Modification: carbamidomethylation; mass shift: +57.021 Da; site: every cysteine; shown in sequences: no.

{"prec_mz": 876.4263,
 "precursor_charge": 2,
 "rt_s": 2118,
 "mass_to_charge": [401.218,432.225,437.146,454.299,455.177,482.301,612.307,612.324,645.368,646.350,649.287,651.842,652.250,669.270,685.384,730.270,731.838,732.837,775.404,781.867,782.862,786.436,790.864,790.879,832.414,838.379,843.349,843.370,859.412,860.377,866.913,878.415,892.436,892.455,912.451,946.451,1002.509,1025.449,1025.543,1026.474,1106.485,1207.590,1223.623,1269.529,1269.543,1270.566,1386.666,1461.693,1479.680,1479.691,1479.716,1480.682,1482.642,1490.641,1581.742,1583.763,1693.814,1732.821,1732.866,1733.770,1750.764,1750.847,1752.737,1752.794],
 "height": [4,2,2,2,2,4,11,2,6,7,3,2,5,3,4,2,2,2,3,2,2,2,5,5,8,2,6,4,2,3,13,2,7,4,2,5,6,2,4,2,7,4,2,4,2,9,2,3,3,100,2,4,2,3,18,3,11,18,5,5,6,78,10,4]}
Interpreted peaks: y3 +EQR 432.225 | y5 +TL 646.350 | y6 +E 775.404 | y7 +G 832.414 | y8 +N 946.451 | y9 +C 1106.485 | y10 +Y 1269.543 | y12 +PI 1479.691 | y13++ +T 790.879 | y14 +L 1693.814 | b5 482.301 | b6 +Y 645.368 | y12-H2O 1461.693 | y12-NH3++ 731.838 | y13-H2O++ 781.867 | a5 454.299 | prec-H2O++ 866.913 | prec 1750.847 | y12 M+1 1480.682
Proposed sequence: GLTPIYCNGETLEQR isolated at M+1 (confidence 0.90)
Mods: only the fixed ones | Monoisotopic mass: 1749.8356 Da | Bonds covered: 10 of 14 | Order not shown by the fragments: P4-I5, T11-L12, E13-R15

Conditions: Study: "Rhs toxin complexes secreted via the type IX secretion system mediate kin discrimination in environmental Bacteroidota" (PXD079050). The sample under study is from Chryseobacterium nematophagum. Recorded for this sample: material: culture supernatant (secreted proteins); genotype: wild type; time: overnight culture; extract: TCA precipitation. The sample was digested using trypsin. Data were collected on timsTOF HT.